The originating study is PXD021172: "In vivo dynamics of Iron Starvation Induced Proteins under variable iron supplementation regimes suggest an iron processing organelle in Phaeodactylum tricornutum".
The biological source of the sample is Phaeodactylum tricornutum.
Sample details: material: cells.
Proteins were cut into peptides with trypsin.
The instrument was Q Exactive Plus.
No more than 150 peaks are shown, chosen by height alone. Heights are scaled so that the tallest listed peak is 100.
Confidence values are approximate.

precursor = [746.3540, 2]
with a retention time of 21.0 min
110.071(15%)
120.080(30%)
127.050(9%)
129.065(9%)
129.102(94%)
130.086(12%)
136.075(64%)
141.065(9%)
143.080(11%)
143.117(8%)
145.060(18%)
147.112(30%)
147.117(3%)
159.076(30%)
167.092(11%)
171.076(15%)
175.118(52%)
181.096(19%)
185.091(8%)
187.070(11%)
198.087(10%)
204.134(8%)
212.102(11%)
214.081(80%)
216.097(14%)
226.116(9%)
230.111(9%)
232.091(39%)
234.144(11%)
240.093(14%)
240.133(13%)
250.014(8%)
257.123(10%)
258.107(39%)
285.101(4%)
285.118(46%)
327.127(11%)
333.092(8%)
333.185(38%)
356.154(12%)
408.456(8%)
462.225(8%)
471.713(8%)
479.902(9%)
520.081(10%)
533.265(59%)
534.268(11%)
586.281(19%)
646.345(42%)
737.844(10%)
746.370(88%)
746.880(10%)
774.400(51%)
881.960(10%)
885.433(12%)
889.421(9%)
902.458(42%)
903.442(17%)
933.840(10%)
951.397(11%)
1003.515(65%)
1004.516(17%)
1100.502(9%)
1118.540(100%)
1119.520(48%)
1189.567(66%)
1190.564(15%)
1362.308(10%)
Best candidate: SGSAADTQQIAESAR, almost certain
Mods: none
Elemental formula: C58H98N20O26
Calculated mass: 1490.6961 Da
Mass error: -1.8 ppm
Backbone bonds with an ion: 12 of 14
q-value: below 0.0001
Source protein: Proteasome subunit beta (PTTT1_LOCUS36166, A0A8J9X4P1)
Protein positions: 48-62
Order not shown by the fragments: S1-G2, S13-A14
Fragment ions:
m/z 1118.540: y10
m/z 214.081: b3-H2O
m/z 1189.567: y11
m/z 1003.515: y9
m/z 533.265: y5
m/z 175.118: y1
m/z 774.400: y7
m/z 285.118: b4-H2O
m/z 902.458: y8
m/z 646.345: y6
m/z 258.107: internal AAD
m/z 232.091: b3
m/z 333.185: y3
m/z 159.076: internal SA
m/z 586.281: y11-H2O²⁺
m/z 145.060: b2
m/z 1004.516: y9+i
m/z 1190.564: y11+i
m/z 216.097: internal GSA
m/z 885.433: y8-NH3
m/z 356.154: b5-H2O
m/z 212.102: internal TQ-H2O
m/z 187.070: internal AD
m/z 143.080: internal AA
m/z 534.268: y5+i
m/z 198.087: internal GSA-H2O
m/z 257.123: internal QQ
m/z 737.844: prec-NH3²⁺
m/z 230.111: internal TQ
m/z 1100.502: y10-H2O
m/z 141.065: internal SA-H2O
m/z 127.050: b2-H2O
m/z 462.225: y4